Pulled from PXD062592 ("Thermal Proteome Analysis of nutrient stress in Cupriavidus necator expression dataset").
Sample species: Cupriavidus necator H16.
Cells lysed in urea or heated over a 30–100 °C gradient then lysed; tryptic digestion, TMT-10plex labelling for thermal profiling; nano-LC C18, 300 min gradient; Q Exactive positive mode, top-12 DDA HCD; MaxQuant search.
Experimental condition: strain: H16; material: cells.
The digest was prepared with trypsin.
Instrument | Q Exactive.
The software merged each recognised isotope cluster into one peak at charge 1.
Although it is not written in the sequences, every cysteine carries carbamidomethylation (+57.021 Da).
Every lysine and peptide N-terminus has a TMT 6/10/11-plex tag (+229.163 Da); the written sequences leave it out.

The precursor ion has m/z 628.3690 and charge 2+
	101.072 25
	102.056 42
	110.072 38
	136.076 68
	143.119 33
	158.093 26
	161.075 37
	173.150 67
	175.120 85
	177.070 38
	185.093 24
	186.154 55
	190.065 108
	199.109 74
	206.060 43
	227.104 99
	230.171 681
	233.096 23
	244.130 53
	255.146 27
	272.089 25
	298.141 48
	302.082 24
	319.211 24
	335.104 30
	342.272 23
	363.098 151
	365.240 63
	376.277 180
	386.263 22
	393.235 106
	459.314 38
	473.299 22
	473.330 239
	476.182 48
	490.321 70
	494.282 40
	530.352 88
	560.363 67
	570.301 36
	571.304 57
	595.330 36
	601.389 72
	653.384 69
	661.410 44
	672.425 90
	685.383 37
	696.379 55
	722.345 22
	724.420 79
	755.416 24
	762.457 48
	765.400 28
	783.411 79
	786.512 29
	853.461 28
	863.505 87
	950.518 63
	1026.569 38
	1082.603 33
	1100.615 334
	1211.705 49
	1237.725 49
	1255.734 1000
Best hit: YTTTSPK
P(correct): 99%
Theoretical neutral mass: 1254.7225 Da | Explained intensity: 52% | Bond coverage: 6 of 6 | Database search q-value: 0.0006 | Protein match: Ferredoxin--NADP reductase 2 (H16_A2592, Q0K8J6) | Position in protein: 350-356 | Species: Cupriavidus necator | Termini: one end was not made by the enzyme | Order not fixed by the main ion series: none
What each peak is: Imm-Y (136.076), whole tag (230.171), a1 (365.240), y1 (376.277), b1 (393.235), y2 (473.330), b2 (494.282), y3 (560.363), b3 (595.330), y4 (661.410), b4 (696.379), a5 (755.416), y5 (762.457), b5-18 (765.400), b5 (783.411), y6 (863.505), p (1255.734)